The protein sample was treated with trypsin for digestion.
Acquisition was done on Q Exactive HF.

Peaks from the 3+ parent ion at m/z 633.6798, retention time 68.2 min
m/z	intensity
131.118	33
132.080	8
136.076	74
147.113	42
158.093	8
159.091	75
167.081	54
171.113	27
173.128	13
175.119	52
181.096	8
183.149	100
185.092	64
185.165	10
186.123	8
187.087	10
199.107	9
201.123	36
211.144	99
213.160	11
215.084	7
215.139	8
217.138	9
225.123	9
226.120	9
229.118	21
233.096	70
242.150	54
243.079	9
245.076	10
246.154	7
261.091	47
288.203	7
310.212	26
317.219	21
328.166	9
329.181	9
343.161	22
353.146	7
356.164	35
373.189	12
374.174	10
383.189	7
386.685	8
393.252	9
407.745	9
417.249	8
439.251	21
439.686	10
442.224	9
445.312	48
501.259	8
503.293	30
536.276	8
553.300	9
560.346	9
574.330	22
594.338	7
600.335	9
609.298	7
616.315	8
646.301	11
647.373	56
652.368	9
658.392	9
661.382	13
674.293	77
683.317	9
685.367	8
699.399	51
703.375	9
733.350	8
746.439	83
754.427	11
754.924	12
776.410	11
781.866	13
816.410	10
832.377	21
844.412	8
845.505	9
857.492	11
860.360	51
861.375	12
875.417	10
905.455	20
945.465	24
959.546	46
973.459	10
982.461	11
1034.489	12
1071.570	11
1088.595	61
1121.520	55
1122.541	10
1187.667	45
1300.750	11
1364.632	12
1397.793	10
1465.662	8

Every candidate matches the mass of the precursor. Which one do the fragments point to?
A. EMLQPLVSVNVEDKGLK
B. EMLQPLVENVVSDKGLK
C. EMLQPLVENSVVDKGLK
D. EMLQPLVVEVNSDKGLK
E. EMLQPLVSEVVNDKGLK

EMLQPLVENVVSDKGLK, candidate B. The number of matched b and y ions is 12 for A, 16 for B, 14 for C, 13 for D and 12 for E.

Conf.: 0.99
Peak identities:
746.439: y7
233.096: a2
1088.595: y10
647.373: y6
699.399: y13 2+
445.312: y4
261.091: b2
959.546: y9
1187.667: y11
147.113: y1
356.164: b3-H2O
310.212: int PLV
343.161: int VEN
317.219: y3
373.189: int MLQ
754.924: y14-NH3 2+
1300.750: y12
1071.570: y10-NH3
754.427: y14-H2O 2+
1397.793: y13
374.174: b3
652.368: int PLVENV
243.079: b2-H2O
553.300: int PLVEN
560.346: y5
845.505: y8
594.338: y11 2+